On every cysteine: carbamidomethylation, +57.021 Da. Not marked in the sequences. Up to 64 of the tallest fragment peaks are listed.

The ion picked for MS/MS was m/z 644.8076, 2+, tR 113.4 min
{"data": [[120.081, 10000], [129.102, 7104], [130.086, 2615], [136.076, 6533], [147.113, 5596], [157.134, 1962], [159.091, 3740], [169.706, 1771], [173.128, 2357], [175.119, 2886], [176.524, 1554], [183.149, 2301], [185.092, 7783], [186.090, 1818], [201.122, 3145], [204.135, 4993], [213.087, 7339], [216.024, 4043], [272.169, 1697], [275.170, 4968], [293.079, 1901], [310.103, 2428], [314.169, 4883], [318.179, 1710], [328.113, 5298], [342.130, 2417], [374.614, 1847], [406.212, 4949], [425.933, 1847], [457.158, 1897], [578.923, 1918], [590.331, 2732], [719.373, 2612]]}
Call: DPDEIEALMAGK, probability 0.99
Modified residues: none
Chemical formula: C54H89N13O21S
Cleavages seen: 9 of 11
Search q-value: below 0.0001
Protein: Xaa-Pro aminopeptidase (pepP, B4F0P2)
Protein's organism: Proteus mirabilis
Observed mass: 1287.601 Da
Peak identities:
147.11 → y1
204.14 → y2
275.17 → y3
406.21 → y4
590.33 → y6
719.37 → y7
213.09 → b2
328.11 → b3
457.16 → b4
129.10 → y1-H2O
130.09 → y1-NH3
310.10 → b3-H2O
185.09 → a2
314.17 → internal IEA
342.13 → internal PDE

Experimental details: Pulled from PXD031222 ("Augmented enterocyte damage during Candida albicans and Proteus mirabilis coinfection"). The study covers Candida albicans and Proteus mirabilis HI4320. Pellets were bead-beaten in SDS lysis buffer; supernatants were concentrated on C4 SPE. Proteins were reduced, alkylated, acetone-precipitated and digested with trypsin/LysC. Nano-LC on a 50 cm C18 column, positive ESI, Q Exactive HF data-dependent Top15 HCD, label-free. Sample details: strain: HI4320; medium: KBM cell culture medium; treatment: none (unconditioned medium); time: 5 h. Proteolysis: trypsin. The spectra were recorded on Q Exactive HF.